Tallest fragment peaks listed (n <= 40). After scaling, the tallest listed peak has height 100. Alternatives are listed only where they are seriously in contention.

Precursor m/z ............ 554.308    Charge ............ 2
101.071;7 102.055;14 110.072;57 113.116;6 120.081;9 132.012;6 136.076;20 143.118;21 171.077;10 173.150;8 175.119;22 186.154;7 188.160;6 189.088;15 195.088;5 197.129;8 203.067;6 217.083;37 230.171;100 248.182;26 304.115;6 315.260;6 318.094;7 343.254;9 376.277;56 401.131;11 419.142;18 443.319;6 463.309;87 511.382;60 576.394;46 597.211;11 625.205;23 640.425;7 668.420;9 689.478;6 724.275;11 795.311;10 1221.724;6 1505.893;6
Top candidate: TDSDIISK[+229.1629] - 99%
Modified residues: a TMT 6/10/11-plex tag on K8 | Intensity explained: 49% | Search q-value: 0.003 | Protein: U2 small nuclear ribonucleoprotein B'' (SNRPB2, P08579) | Location: 86-93 | Order not shown by the fragments: T1-D2
Fragment annotation:
101.071;7(unknown) 102.055;14(unknown) 110.072;57(unknown) 113.116;6(unknown) 120.081;9(unknown) 132.012;6(unknown) 136.076;20(unknown) 143.118;21(unknown) 171.077;10(unknown) 173.150;8(unknown) 175.119;22(unknown) 186.154;7(unknown) 188.160;6(unknown) 189.088;15(a2) 195.088;5(unknown) 197.129;8(unknown) 203.067;6(unknown) 217.083;37(b2) 230.171;100(intact tag) 248.182;26(unknown) 304.115;6(b3) 315.260;6(unknown) 318.094;7(int DSD) 343.254;9(unknown) 376.277;56(y1) 401.131;11(b4-H2O) 419.142;18(b4) 443.319;6(unknown) 463.309;87(y2) 511.382;60(unknown) 576.394;46(y3) 597.211;11(unknown) 625.205;23(unknown) 640.425;7(unknown) 668.420;9(unknown) 689.478;6(y4) 724.275;11(unknown) 795.311;10(unknown) 1221.724;6(unknown) 1505.893;6(unknown)

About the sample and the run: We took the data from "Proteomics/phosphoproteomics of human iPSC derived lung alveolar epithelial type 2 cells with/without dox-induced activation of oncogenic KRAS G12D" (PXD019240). Source organism: Homo sapiens. Sample conditions: strain: iPSC line with NKX2-1 GFP and SFTPC tdTomato reporters; material: iPSC-derived alveolar epithelial type 2 cells; genotype: doxycycline-inducible KRAS G12D in AAVS1; extract: whole proteome; tmt mix: doxycycline vs vehicle. The peptides result from digestion with trypsin. Mass spectrometer: Q Exactive HF-X. Fragment peaks have been charge-reduced to 1+ wherever their charge could be determined.